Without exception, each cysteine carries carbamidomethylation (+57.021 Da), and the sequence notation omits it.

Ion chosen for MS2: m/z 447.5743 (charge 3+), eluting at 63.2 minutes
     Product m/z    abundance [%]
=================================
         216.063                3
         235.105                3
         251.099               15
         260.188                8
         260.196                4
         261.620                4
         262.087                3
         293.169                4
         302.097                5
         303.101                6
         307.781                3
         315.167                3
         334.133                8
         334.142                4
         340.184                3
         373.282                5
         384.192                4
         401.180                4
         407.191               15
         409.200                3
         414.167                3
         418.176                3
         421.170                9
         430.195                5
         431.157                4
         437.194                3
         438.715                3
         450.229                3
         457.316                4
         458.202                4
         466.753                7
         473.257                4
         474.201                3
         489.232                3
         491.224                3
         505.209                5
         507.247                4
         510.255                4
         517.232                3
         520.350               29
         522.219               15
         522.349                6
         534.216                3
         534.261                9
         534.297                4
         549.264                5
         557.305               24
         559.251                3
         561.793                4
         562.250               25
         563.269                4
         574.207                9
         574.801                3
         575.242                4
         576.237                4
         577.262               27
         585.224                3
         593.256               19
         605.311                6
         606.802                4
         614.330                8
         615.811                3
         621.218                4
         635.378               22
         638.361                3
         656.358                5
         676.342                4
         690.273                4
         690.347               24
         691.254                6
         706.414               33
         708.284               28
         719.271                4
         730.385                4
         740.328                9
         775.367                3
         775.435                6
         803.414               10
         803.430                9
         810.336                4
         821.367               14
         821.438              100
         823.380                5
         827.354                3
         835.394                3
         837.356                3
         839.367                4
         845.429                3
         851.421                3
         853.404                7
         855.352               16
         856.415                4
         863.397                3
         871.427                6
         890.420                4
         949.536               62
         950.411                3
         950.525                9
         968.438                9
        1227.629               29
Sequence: IDYKDADFLLK
Chance of being right: 99%
Modified residues: none | Molecular formula: C63H97N13O19 | Theoretical neutral mass: 1339.7024 Da | Precursor mass error: -1.0 ppm | Intensity explained: 42% | Bonds covered: 8 of 10 | From protein: Small ribosomal subunit protein bS18 (rpsR, A5FE76) | Protein's organism: Flavobacterium johnsoniae | Termini: one end was not made by the enzyme | Stretches of unproven order: D2-Y3, L10-K11
Peak assignments: 821.44: y7+; 949.54: y8+; 706.41: y6+; 520.35: y4+; 1227.63: y10+; 635.38: y5+; 522.22: int. DYKD; 407.19: int. DYK; 821.37: b7+; 803.43: y7-H2O+; 968.44: b8+; 605.31: y10-H2O++; 302.10: int. DAD; 373.28: y3+; 430.20: int. KDAD; 334.14: int. ADF; 260.20: y2+; 315.17: int. KDA

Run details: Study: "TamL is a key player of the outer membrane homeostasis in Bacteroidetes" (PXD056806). Species sampled: Flavobacterium johnsoniae. Recorded for this sample: medium: CYE medium. Digestion protease: trypsin. Spectra were acquired on timsTOF Pro.